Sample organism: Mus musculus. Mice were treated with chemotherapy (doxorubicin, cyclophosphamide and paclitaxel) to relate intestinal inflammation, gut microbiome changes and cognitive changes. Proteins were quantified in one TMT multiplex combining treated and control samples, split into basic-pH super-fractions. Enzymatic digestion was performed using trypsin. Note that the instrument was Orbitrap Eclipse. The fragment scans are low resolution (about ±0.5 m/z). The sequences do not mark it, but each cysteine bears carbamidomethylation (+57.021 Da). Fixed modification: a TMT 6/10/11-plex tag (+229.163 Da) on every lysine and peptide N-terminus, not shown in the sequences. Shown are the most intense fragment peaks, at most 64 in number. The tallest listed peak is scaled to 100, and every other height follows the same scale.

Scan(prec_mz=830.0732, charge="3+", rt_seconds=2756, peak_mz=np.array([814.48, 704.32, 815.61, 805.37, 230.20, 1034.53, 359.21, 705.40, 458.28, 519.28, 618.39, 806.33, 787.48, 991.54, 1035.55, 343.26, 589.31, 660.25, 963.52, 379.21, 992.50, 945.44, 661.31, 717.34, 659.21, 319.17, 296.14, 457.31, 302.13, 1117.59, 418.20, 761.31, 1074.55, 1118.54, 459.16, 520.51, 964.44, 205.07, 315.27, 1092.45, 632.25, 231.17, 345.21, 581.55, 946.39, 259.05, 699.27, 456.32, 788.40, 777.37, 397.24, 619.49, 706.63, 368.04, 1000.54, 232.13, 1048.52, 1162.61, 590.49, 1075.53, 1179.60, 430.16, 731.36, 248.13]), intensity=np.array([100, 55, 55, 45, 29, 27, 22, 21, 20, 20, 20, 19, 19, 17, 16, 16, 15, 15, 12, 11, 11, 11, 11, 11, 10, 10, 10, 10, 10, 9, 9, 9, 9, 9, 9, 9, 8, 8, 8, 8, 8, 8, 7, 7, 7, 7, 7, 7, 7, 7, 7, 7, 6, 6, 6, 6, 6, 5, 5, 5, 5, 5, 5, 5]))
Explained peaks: {"y3": 319.17, "y4": 418.20, "y5": 519.28, "y6": 618.39, "y7": 717.34, "y8": 814.48, "y10": 1034.53, "b1": 359.21, "b2": 458.28, "b3": 589.31, "b4": 704.32, "b5": 805.37, "b6": 991.54, "b7": 1092.45, "b8": 1179.60, "y3-NH3": 302.13, "b7-H2O": 1074.55, "a5": 777.37, "a6": 963.52, "b3 iso1": 590.49, "y6 iso1": 619.49, "b4 iso1": 705.40, "b5 iso1": 806.33, "y8 iso1": 815.61, "b6 iso1": 992.50, "y10 iso1": 1035.55, "b7-H2O iso1": 1075.53}
Match: EVMDTWTSQM[Oxidation]GYPVVTVSGR
Posterior probability: 99%
Other possibilities: none close
Modifications: oxidation on M10; Calculated mass: 2487.1977 Da; Error: +0.0 ppm; Explained intensity: 63%; Cleavages seen: 15 of 19; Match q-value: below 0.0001; Source protein: Glutamyl aminopeptidase (Enpep, P16406); Location: 525-544; Taxon: Mus musculus; Neutral mass: 2487.198 Da; Stretches of unproven order: Q9-M10, G11-Y12, S18-R20